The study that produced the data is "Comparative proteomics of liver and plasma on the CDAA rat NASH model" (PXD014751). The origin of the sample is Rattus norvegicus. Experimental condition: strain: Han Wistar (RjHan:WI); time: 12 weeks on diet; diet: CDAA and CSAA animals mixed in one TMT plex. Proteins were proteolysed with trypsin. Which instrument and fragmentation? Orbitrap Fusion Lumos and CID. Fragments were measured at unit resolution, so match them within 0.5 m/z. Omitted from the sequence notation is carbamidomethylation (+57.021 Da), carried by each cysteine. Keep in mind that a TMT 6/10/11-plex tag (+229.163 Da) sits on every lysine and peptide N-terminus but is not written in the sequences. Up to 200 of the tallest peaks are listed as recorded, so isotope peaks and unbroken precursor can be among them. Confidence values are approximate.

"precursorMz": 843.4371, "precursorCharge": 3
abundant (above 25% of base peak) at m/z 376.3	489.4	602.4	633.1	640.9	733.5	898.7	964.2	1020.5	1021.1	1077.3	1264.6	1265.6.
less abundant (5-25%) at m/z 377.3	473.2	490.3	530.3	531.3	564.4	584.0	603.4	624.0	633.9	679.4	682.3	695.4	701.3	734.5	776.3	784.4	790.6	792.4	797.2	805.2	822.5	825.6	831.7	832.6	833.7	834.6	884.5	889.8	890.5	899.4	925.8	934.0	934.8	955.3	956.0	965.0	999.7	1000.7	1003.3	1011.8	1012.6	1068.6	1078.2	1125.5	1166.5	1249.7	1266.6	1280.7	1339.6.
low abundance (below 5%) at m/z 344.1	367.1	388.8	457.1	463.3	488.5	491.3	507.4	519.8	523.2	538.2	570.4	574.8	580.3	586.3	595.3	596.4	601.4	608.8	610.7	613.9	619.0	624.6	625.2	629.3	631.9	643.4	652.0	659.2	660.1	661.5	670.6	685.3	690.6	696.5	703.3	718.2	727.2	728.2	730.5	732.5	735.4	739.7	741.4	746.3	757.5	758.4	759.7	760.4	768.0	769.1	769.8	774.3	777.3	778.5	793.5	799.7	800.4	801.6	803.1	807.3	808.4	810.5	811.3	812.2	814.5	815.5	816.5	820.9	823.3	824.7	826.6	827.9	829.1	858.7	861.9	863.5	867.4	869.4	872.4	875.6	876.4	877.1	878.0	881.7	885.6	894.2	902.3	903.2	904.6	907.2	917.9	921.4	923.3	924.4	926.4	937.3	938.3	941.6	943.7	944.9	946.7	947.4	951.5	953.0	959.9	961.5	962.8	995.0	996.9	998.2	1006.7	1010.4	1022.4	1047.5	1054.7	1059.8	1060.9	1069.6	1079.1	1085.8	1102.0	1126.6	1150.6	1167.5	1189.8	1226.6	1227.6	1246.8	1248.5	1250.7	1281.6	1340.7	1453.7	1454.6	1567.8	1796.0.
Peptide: Q(+0.98)M(+15.99)VDMLVESSSNVEMILK (tentative)
Assigned peaks: [(376.3, "y1"), (377.3, "y1 iso1"), (489.4, "y2"), (490.3, "y2 iso1"), (602.4, "y3"), (603.4, "y3 iso1"), (733.5, "y4"), (734.5, "y4 iso1"), (889.8, "b14-H2O++ or b14-NH3++"), (898.7, "b14++"), (961.5, "y6"), (964.2, "b15++"), (1011.8, "y16++ or b16-H2O++"), (1020.5, "b16++"), (1077.3, "b17++"), (1249.7, "y9"), (1250.7, "y9 iso1"), (1453.7, "b11"), (1454.6, "b11 iso1")]